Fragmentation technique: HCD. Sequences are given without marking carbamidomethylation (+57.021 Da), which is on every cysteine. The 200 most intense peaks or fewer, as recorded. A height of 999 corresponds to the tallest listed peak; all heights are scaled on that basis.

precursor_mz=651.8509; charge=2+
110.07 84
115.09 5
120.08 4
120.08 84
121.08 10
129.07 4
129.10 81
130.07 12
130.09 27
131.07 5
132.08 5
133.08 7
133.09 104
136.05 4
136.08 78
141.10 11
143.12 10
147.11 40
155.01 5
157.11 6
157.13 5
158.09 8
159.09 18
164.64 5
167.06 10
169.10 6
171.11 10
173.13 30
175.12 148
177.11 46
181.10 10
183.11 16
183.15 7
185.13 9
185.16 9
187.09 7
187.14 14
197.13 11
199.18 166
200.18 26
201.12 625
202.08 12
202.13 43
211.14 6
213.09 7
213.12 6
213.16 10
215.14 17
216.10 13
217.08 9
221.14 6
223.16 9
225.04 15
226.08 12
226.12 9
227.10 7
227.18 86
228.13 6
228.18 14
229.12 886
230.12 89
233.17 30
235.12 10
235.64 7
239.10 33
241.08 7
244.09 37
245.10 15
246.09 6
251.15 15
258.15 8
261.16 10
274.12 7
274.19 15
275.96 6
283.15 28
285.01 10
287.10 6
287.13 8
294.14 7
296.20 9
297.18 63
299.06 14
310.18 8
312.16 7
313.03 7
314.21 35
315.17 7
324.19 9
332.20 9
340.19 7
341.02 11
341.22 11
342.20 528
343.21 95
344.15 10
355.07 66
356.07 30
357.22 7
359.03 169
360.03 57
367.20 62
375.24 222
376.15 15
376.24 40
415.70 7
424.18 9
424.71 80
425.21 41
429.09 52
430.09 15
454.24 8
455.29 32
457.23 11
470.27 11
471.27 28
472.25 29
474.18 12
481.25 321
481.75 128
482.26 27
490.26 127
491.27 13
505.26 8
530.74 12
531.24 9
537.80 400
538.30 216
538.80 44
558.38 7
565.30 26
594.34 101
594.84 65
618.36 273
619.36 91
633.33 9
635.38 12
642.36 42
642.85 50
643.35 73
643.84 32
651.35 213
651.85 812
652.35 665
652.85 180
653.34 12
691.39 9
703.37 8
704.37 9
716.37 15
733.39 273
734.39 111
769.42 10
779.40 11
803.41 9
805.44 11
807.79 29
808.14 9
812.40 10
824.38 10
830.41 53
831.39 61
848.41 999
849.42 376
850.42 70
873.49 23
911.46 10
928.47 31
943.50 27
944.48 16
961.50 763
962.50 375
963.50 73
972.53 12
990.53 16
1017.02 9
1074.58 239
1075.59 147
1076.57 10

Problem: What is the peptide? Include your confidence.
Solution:
  DLLIDDKDTVR	high

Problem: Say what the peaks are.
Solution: y(1)-H2O 157.11, y(1)-NH3 158.09, y(1) 175.12, internal-LL-CO 199.18, internal-LL-CO 13C 200.18, a(2) 201.12, a(2) 13C 202.13, internal-DT 217.08, internal-LL 227.18, internal-LL 13C 228.18, b(2) 229.12, b(2) 13C 230.12, y(2) 274.19, a(3) 314.21, b(3)-H2O 324.19, b(3) 342.20, b(3) 13C 343.21, internal-IDD 344.15, y(6)²⁺ 367.20, y(3) 375.24, y(3) 13C 376.24, y(7)-H2O²⁺ 415.70, y(7)²⁺ 424.71, y(7)²⁺ 13C 425.21, b(4) 455.29, internal-LIDD 457.23, y(4)-H2O 472.25, internal-DDKD 474.18, y(8)²⁺ 481.25, y(8)²⁺ 13C 481.75, y(8)²⁺ 13C2 482.26, y(4) 490.26, y(4) 13C 491.27, y(9)²⁺ 537.80, y(9)²⁺ 13C 538.30, y(9)²⁺ 13C2 538.80, y(10)²⁺ 594.34, y(10)²⁺ 13C 594.84, y(5) 618.36, y(5) 13C 619.36, prec-H2O²⁺ 642.85, prec-H2O²⁺ 13C 643.35, prec²⁺ 651.85, prec²⁺ 13C 652.35, prec²⁺ 13C2 652.85, y(6) 733.39, y(6) 13C 734.39, y(7)-NH3 831.39, y(7) 848.41, y(7) 13C 849.42, y(7) 13C2 850.42, b(8) 928.47, y(8) 961.50, y(8) 13C 962.50, y(8) 13C2 963.50, y(9) 1074.58, y(9) 13C 1075.59

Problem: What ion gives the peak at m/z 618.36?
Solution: m/z: 618.36 | Ion: y(5) | Description: the last 5 residues (KDTVR), charge 1+

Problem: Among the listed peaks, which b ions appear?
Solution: b2, b3, b4 and b8.